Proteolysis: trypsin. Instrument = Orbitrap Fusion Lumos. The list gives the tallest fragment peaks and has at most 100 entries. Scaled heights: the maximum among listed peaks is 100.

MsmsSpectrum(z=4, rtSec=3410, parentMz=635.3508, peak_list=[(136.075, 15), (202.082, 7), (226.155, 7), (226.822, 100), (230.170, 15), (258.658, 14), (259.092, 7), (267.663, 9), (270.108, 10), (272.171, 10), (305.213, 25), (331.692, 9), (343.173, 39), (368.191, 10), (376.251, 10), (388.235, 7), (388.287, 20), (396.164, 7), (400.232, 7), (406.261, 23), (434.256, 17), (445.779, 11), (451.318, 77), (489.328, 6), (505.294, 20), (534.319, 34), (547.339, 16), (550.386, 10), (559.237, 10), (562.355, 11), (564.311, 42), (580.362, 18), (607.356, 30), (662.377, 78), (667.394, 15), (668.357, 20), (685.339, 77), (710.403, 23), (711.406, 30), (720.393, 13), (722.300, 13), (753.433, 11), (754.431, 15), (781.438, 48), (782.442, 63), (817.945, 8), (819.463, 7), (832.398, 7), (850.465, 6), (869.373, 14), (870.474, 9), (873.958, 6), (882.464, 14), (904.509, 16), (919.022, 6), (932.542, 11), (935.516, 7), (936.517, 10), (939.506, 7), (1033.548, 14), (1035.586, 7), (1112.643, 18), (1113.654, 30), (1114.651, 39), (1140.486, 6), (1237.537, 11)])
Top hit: [TMTpro]-TQQIEELQK[TMTpro]EW[Oxidation]TQPR
Assignment confidence: 0.70
Annotated peaks: y2 at 272.171 | y3 at 400.232 | y6 at 832.398 | y9++ at 753.433 | y10++ at 817.945 | y11++ at 882.464 | b1 at 406.261 | b2 at 534.319 | b3 at 662.377 | b5 at 904.509 | b6 at 1033.548 | y5-H2O at 685.339 | y5-H2O++ at 343.173 | y11-NH3++ at 873.958 | intact tag at 305.213